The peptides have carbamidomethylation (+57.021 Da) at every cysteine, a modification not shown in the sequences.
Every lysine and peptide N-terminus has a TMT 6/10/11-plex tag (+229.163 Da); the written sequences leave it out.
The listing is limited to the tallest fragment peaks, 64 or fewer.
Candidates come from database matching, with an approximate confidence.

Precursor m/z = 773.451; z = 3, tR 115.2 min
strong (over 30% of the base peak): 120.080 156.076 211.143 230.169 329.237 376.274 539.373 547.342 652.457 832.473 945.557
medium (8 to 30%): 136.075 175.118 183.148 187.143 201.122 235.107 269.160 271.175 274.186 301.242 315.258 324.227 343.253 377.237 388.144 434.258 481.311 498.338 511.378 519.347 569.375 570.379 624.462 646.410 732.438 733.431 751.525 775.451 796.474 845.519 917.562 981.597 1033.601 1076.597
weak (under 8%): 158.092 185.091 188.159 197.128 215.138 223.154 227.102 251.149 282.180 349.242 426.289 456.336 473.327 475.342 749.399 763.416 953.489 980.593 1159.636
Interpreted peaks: y1 +R = 175.118; y4 +PLI = 498.338; y5 +A = 569.375; y6 +Y = 732.438; y7 +L = 845.519; y9 +ST = 1033.601; b1 +V = 329.237; b2 +P = 426.289; b3 +L = 539.373; b4 +I = 652.457; b5 +V = 751.525; y1-NH3 = 158.092; y2-NH3 = 271.175; y4-NH3 = 481.311; a1 = 301.242; a3 = 511.378; a4 = 624.462; APL internal = 282.180; PLI internal = 324.227; TGND internal = 388.144; F immonium = 120.080; Y immonium = 136.075; cleaved tag = 230.169
Interpretation: VPLIVTGNDFSTLYAPLIR (firm, 99%)
Molecular formula: C106[13C]4H177N24[15N]O29; Theoretical neutral mass: 2317.3249 Da; Backbone bonds with an ion: 11 of 18

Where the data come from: Enzyme: trypsin. Instrument = Q Exactive; fragmentation = HCD.